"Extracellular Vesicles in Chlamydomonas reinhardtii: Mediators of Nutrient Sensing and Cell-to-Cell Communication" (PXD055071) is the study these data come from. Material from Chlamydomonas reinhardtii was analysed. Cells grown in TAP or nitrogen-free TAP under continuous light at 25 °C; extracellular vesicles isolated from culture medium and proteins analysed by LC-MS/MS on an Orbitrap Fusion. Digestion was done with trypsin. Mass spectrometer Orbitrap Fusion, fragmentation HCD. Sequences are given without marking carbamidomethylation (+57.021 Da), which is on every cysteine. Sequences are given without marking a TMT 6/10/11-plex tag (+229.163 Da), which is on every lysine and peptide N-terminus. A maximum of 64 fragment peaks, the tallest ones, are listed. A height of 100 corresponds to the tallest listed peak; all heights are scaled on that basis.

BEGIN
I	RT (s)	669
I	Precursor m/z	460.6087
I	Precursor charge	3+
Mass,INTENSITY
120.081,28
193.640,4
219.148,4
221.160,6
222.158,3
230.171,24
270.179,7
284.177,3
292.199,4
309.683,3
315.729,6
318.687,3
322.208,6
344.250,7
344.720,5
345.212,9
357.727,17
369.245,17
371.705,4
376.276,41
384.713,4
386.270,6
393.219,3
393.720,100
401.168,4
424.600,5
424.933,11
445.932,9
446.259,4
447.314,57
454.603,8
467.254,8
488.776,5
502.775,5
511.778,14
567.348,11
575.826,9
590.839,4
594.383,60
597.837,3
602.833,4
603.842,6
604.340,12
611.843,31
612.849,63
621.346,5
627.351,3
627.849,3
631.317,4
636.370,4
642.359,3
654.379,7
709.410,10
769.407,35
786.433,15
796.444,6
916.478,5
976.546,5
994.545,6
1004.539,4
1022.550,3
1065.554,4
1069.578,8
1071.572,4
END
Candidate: RPTSDFAK - 0.99
Theoretical neutral mass: 1378.7974 Da; Matched intensity: 58%; Backbone bonds with an ion: 6 of 7; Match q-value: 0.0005; Precursor neutral mass: 1378.804 Da
Assigned peaks: immonium F at 120.081, b1(2+) at 193.640, cleaved tag at 230.171, b3-NH3(2+) at 284.177, y1 at 376.276, b5-H2O(2+) at 384.713, b1 at 386.270, b5(2+) at 393.720, int PTSD at 401.168, y2 at 447.314, prec-H2O(3+) at 454.603, b6(2+) at 467.254, b7(2+) at 502.775, b3-NH3 at 567.348, y3 at 594.383, b4-NH3 at 654.379, y4 at 709.410, b5-NH3 at 769.407, b5 at 786.433, y5 at 796.444, b6-NH3 at 916.478, a7 at 976.546, y7 at 994.545, b7 at 1004.539